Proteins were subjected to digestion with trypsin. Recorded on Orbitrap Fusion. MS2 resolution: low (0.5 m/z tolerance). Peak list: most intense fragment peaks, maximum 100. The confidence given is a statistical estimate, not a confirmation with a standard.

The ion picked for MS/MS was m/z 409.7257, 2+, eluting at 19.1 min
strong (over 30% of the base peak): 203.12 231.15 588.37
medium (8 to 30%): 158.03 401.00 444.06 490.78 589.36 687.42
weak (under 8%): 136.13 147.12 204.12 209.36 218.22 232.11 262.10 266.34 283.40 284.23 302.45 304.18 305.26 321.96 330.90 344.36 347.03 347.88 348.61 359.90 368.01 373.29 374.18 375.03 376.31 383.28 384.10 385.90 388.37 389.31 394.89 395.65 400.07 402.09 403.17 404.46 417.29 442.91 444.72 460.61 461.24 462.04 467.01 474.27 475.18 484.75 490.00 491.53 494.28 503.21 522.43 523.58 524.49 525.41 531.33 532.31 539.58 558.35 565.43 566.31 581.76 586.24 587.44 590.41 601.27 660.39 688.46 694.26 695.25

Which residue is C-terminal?
Lysine, K.

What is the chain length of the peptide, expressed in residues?
Its length is 8 residues.

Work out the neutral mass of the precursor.
817.437 Da, i.e. (m/z − 1.00728) × 2.

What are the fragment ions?
y5 531.33
y6 588.37
y7 687.42
b2 231.15
b4 417.29
a2 203.12
precursor-H2O++ 401.00
y6 isotope 589.36
y7 isotope 688.46

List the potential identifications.
MVGEAIAK - 99%

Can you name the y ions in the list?
y5, y6 and y7.

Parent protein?
Large ribosomal subunit protein uL18 (rplR, A0AAC9W207), residues 78 to 85.

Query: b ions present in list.
b2 and b4.

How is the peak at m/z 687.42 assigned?
m/z 687.42 is y7: the last 7 residues (VGEAIAK), charge 1+.